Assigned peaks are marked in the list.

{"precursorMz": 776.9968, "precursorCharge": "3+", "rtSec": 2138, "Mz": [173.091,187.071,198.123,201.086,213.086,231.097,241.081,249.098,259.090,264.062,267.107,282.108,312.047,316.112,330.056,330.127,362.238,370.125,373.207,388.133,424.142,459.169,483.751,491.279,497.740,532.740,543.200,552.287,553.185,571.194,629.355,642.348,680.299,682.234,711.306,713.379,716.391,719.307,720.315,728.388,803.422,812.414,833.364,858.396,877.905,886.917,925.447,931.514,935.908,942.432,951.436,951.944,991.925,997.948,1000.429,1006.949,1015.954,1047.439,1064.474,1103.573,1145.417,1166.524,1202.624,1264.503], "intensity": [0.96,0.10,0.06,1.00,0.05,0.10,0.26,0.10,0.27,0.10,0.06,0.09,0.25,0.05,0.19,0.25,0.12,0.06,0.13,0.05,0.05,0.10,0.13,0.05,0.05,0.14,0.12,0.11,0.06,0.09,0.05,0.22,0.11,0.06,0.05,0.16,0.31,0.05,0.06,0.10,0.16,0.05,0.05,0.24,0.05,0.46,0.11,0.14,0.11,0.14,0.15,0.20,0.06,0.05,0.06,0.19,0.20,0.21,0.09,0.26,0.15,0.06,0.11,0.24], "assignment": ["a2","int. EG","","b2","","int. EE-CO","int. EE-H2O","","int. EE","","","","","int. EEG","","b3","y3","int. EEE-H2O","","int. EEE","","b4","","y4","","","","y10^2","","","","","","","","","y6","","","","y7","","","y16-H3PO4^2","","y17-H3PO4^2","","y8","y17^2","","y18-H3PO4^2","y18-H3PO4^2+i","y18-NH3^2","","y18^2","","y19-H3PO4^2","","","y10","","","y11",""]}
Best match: AEEEGGS[Phospho]EEEVGDKSPQESKK
Assignment confidence: 0.99
Modifications: phosphorylation on S7
Chemical formula: C90H146N25O45P
Matched intensity: 60%
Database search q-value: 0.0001
From protein: Neurofilament medium polypeptide (Nefm, P12839)

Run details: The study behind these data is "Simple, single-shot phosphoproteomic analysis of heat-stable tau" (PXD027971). Species listed for the study: Macaca mulatta and Rattus norvegicus. Digestion: trypsin. Analysis was carried out on Q Exactive.